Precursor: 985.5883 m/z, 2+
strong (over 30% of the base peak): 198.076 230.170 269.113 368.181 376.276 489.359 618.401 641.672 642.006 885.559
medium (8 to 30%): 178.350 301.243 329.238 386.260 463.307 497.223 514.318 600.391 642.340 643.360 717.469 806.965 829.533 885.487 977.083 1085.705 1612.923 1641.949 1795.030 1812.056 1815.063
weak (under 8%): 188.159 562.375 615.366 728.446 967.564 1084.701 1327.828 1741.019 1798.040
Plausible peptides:
1) (tmt)-VGQEIEVRPGIVSK(tmt) with an M+1 precursor (prob. 60%)
2) (tmt)-VGQEIEVR(cit)PGIVSK(tmt) (prob. 20%)
Marked peaks, assuming the first:
230.170,whole tag
301.243,a1
329.238,b1
376.276,y1
386.260,b2
463.307,y2
514.318,b3
562.375,y3
615.366,a4
643.360,b4
728.446,y11(2+)
829.533,y6
885.487,b6
1084.701,y8
1085.705,y8 13C

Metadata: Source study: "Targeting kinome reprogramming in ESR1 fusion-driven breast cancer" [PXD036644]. Species listed for the study: Homo sapiens and Mus musculus. Sample details: material: patient-derived xenograft tumor; clinical group: ER-positive breast cancer; fraction: 05. Peptides were produced with trypsin as the protease. Instrument = LTQ Orbitrap; fragmentation = HCD.